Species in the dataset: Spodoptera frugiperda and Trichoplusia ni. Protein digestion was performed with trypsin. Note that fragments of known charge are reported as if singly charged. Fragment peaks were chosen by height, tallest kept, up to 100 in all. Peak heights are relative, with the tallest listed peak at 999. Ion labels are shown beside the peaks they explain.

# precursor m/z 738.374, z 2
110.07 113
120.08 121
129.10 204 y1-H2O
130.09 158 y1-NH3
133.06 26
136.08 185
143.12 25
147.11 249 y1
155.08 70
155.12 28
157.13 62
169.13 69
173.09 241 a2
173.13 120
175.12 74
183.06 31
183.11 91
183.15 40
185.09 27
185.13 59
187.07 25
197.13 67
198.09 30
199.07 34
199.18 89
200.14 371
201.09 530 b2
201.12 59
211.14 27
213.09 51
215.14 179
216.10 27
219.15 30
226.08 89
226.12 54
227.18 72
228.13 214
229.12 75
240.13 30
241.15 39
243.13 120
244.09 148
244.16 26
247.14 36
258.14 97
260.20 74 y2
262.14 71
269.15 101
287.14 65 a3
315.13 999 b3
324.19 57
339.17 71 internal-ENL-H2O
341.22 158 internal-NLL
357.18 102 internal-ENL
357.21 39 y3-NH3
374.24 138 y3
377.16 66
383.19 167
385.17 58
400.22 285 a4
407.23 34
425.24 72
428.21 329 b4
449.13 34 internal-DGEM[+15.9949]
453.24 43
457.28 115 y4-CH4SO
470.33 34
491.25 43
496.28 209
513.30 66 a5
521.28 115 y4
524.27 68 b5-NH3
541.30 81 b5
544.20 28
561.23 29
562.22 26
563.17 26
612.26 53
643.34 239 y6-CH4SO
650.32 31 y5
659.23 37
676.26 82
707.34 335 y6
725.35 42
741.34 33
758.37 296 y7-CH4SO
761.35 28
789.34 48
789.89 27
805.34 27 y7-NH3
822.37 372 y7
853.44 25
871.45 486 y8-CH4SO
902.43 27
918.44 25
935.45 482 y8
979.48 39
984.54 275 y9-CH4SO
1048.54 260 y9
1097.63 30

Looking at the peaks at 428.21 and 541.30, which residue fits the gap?
It works out to 113.09, which fits leucine or isoleucine (L/I) (residue mass 113.08).

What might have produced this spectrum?
AENLLLDGEM[+15.9949]NIK
Confidence: firm